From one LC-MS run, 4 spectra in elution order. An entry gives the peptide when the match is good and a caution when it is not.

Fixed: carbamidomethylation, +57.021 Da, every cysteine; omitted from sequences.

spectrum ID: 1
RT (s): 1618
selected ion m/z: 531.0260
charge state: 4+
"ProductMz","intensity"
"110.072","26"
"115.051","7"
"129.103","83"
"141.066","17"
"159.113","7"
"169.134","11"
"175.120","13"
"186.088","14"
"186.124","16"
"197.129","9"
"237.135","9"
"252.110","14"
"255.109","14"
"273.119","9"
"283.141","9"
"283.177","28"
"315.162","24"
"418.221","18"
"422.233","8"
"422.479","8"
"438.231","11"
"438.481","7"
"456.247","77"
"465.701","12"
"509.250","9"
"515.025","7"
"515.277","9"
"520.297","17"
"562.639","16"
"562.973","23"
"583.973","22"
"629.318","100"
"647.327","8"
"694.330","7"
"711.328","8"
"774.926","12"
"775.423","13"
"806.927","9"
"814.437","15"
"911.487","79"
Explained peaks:
175.120,y1+
418.221,y3+
629.318,y5+
315.162,y5++
814.437,y7+
911.487,y8+
456.247,y8++
520.297,y9++
806.927,y14++
583.973,y15+++
115.051,b2+
186.088,b3+
273.119,b4+
509.250,b6+
694.330,b8+
774.926,y14-CH4SO++
255.109,b4-H2O+
515.025,precursor-CH4SO++++
186.124,GK internal
237.135,VH internal
252.110,HN internal
283.177,KPG internal
110.072,Imm-H
515.277,precursor-CH4SO++++ isotope
775.423,y14-CH4SO++ isotope
Interpretation: GGASVHNAM(+15.99)QLKPGKPNGWR
Conf.: near certain, 99%
Formula: C91H145N31O26S; Matched intensity: 71%; From protein: ADP-ribosylhydrolase ARH1 (ADPRH, P54922)

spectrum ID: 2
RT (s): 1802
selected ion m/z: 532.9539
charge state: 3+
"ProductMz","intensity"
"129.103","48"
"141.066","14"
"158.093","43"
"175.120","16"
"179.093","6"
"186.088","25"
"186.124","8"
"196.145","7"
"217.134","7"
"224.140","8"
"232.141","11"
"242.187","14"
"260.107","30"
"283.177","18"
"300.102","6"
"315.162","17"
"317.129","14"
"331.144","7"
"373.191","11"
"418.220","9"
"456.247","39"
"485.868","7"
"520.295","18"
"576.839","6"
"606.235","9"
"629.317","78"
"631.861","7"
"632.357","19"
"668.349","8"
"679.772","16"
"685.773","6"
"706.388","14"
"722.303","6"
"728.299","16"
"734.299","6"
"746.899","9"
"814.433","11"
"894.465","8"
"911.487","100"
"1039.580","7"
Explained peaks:
175.120,y1+
418.220,y3+
629.317,y5+
315.162,y5++
814.433,y7+
911.487,y8+
456.247,y8++
1039.580,y9+
520.295,y9++
576.839,y10++
706.388,y12++
186.088,b2+
317.129,b3+
894.465,y8-NH3+
632.357,y11-NH3++
300.102,b3-NH3+
158.093,a2+
186.124,GK internal
242.187,LK internal
260.107,MQ internal
283.177,KPG internal
331.144,AMQ internal
373.191,MQL internal
Interpretation: NAMQLKPGKPNGWR
Conf.: near certain, 99%
Formula: C70H113N23O18S; Matched intensity: 73%; From protein: ADP-ribosylhydrolase ARH1 (ADPRH, P54922)

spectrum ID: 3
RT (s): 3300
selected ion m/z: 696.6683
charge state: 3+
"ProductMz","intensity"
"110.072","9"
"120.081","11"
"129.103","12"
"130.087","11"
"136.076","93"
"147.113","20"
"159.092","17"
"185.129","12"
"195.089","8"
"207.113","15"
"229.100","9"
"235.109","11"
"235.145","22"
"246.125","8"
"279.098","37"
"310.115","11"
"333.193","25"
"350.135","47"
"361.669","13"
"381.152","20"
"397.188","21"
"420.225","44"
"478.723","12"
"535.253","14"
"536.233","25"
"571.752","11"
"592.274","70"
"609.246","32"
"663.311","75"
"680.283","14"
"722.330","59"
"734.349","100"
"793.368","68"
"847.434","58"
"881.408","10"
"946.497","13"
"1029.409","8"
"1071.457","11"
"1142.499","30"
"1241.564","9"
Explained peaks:
147.113,y1+
333.193,y2+
420.225,y3+
535.253,y4+
592.274,y5+
663.311,y6+
734.349,y7+
847.434,y8+
946.497,y9+
195.089,b2+
310.115,b3+
381.152,b4+
609.246,b6+
722.330,b7+
361.669,b7++
793.368,b8+
397.188,b8++
478.723,b9++
1071.457,b10+
536.233,b10++
1142.499,b11+
571.752,b11++
1241.564,b12+
129.103,y1-H2O+
130.087,y1-NH3+
185.129,IA internal
207.113,AY-CO internal
229.100,PM internal
235.109,AY internal
279.098,YD internal
350.135,AYD internal
110.072,Imm-H
136.076,Imm-Y
159.092,Imm-W
Interpretation: GHDAPMIAYDAVLAAGDSWK
Conf.: near certain, 99%
Formula: C93H138N24O29S; Matched intensity: 93%; From protein: ADP-ribosylhydrolase ARH1 (ADPRH, P54922)

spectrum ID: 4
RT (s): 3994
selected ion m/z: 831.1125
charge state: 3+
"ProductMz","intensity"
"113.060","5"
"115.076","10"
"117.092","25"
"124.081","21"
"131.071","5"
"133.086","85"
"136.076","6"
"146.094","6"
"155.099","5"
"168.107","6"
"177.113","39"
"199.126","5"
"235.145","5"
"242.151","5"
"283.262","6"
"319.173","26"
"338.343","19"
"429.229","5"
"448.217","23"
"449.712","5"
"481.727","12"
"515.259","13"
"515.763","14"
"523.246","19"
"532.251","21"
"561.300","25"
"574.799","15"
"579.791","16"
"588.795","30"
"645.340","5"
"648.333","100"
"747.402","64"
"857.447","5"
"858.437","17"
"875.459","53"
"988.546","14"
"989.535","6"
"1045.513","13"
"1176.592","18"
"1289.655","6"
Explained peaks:
319.173,y3+
448.217,y4+
561.300,y5+
648.333,y6+
747.402,y7+
875.459,y8+
988.546,y9+
857.447,y8-H2O+
858.437,y8-NH3+
429.229,y8-H2O++
242.151,QL internal
Interpretation: GLRFPHHSQLDTLIQVSIESGR as its M+1 isotope
Conf.: likely, 70%
Alternative assignments: GLRFPHHSQ(+0.98)LDTLIQVSIESGR (long shot, 20%)
The 1 Da shift has two readings: isotope or deamidation.
From protein: ADP-ribosylhydrolase ARH1 (ADPRH, P54922)

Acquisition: Material from Homo sapiens was analysed. Fragmentation: HCD.